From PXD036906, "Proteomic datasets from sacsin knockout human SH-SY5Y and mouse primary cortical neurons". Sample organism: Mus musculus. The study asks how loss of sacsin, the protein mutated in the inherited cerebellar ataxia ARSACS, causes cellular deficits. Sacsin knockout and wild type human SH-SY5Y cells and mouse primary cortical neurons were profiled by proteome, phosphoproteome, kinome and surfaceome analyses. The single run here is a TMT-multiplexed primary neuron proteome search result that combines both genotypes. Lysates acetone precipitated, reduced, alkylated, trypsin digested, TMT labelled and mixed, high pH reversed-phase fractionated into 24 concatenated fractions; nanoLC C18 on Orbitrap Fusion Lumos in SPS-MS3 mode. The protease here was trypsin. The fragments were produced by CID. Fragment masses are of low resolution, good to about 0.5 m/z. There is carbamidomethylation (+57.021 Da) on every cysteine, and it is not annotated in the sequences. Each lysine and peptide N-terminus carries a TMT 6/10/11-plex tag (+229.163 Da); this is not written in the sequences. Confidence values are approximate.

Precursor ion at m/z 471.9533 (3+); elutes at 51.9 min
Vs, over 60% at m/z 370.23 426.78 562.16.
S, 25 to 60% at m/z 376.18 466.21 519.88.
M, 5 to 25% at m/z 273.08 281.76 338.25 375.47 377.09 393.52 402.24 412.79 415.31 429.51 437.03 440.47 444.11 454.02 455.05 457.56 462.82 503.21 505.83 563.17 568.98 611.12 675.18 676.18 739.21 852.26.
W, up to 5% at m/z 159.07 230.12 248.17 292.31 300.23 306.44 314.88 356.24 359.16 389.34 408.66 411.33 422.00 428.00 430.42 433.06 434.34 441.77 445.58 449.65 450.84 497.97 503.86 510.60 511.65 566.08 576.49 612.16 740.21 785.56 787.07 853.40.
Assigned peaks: {"y1": 376.18, "y2": 562.16, "y2^2": 281.76, "y3": 675.18, "y3^2": 338.25, "y4^2": 402.24, "b3": 611.12, "b4": 739.21, "b4^2": 370.23, "b5": 852.26, "b5^2": 426.78, "b6^2": 519.88, "y1 isotope": 377.09, "y2 isotope": 563.17, "b3 isotope": 612.16, "y3 isotope": 676.18, "b4 isotope": 740.21, "b5 isotope": 853.40}
Best match: HMLQIWK (prob. 0.95)
Modified residues: only the fixed ones
Formula: C61[13C]8H110N14[15N]2O13S
Explained intensity: 60%
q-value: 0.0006
Source protein: Tetratricopeptide repeat protein 7B (Ttc7b, E9Q6P5)
Organism: Mus musculus
Precursor neutral mass: 1412.838 Da
Order taken from the database: H1-L3